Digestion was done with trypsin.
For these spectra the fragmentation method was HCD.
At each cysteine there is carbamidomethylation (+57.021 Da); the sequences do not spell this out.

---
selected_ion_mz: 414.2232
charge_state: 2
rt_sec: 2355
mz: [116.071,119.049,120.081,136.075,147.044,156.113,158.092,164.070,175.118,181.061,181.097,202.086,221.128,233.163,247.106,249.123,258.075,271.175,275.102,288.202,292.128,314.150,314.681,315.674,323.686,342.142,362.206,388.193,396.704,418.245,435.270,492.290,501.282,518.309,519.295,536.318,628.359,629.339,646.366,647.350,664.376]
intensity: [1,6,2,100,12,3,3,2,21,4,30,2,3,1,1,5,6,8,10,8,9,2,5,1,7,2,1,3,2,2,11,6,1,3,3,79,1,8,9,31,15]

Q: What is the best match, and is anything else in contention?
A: YQTFLR (0.99)

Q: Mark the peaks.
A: 120.08 -> immonium F; 136.08 -> immonium Y; 158.09 -> y(1)-NH3; 175.12 -> y(1); 221.13 -> internal TF-CO; 249.12 -> internal TF; 271.18 -> y(2)-NH3; 275.10 -> b(2)-NH3; 288.20 -> y(2); 292.13 -> b(2); 323.69 -> y(5)-H2O(2+); 362.21 -> internal TFL; 418.25 -> y(3)-NH3; 435.27 -> y(3); 518.31 -> y(4)-H2O; 519.30 -> y(4)-NH3; 536.32 -> y(4); 646.37 -> y(5)-H2O; 647.35 -> y(5)-NH3; 664.38 -> y(5)

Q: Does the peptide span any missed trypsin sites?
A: None present.

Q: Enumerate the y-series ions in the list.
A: y1, y2, y3, y4 and y5.

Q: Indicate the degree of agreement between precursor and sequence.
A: The error is -2.3 ppm, given a calculated m/z of 414.2241.